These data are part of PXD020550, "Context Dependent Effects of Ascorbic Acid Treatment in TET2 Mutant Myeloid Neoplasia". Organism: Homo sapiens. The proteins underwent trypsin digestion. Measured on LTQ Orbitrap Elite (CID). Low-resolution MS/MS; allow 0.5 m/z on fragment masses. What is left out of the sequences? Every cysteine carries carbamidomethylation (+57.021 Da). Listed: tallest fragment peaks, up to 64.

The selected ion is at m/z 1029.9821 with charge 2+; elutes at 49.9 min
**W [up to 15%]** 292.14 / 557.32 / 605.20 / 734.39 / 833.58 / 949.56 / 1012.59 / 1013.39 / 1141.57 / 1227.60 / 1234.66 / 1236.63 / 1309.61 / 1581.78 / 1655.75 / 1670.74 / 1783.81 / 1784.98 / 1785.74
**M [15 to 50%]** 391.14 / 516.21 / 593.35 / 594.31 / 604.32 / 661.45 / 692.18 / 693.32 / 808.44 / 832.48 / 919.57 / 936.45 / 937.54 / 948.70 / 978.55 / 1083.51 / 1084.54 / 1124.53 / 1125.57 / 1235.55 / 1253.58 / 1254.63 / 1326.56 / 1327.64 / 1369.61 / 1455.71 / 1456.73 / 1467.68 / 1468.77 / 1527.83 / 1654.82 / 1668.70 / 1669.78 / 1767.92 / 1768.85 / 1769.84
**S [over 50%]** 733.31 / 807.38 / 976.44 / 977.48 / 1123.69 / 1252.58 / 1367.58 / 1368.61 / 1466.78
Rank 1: YKVSDVDEFGSVEAQEEK
Est. probability: 0.99
PTMs: none
Mass error: +3.3 ppm
Explained intensity: 84%
Bonds covered: 15 of 17
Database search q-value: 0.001
Protein match: Methylcytosine dioxygenase TET2 (TET2, Q6N021)
Location: 1421-1438
Organism: Homo sapiens
Neutral mass: 2057.950 Da
Cleavage: one end was not made by the enzyme
Stretches of unproven order: A14-Q15, E17-K18
Fragment assignments: 292.14 = b2, 391.14 = b3, 516.21 = y4-NH3, 593.35 = b5, 594.31 = b5 isotope, 604.32 = y5, 605.20 = y5 isotope, 733.31 = y6, 734.39 = y6 isotope, 807.38 = b7, 808.44 = b7 isotope, 832.48 = y7, 833.58 = y7 isotope, 919.57 = y8, 936.45 = b8, 937.54 = b8 isotope, 948.70 = y17 2+, 976.44 = y9, 977.48 = y9 isotope, 1083.51 = b9, 1084.54 = b9 isotope, 1123.69 = y10, 1124.53 = y10 isotope, 1227.60 = b11, 1234.66 = y11-H2O, 1235.55 = y11-NH3, 1236.63 = y11-NH3 isotope, 1252.58 = y11, 1253.58 = y11 isotope, 1309.61 = b12-NH3, 1326.56 = b12, 1327.64 = b12 isotope, 1367.58 = y12, 1368.61 = y12 isotope, 1455.71 = b13, 1456.73 = b13 isotope, 1466.78 = y13, 1467.68 = y13 isotope, 1581.78 = y14, 1654.82 = b15, 1655.75 = b15 isotope, 1668.70 = y15, 1669.78 = y15 isotope, 1767.92 = y16, 1768.85 = y16 isotope, 1783.81 = b16, 1784.98 = b16 isotope